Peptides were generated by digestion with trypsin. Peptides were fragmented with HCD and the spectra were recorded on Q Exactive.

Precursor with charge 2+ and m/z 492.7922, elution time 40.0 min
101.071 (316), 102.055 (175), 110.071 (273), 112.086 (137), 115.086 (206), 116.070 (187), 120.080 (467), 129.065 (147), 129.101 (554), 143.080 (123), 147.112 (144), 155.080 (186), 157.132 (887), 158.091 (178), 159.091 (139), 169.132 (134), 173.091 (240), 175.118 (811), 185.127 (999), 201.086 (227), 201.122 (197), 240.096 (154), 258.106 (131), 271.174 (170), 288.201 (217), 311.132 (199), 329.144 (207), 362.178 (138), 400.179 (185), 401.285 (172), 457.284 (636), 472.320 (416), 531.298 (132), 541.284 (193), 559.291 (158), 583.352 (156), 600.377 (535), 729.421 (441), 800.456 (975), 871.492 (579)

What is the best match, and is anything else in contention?
LAAEQALLR [very high, 99%]

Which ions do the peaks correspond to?
175.118 y1 | 288.201 y2 | 401.285 y3 | 472.320 y4 | 600.377 y5 | 729.421 y6 | 800.456 y7 | 871.492 y8 | 185.127 b2 | 158.091 y1-NH3 | 271.174 y2-NH3 | 583.352 y5-NH3 | 157.132 a2 | 115.086 internal AA-CO | 143.080 internal AA | 173.091 internal AE-CO | 201.086 internal AE | 240.096 internal EQ-H2O | 258.106 internal EQ | 311.132 internal AEQ-H2O | 329.144 internal AEQ | 400.179 internal AAEQ | 101.071 immonium Q | 102.055 immonium E | 112.086 immonium R-NH3

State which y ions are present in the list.
y1, y2, y3, y4, y5, y6, y7 and y8.

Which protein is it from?
histidine kinase (cvnA1, O86525), residues 487 to 495; the same sequence is also encoded elsewhere (other genes: 1).

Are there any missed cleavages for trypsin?
Zero.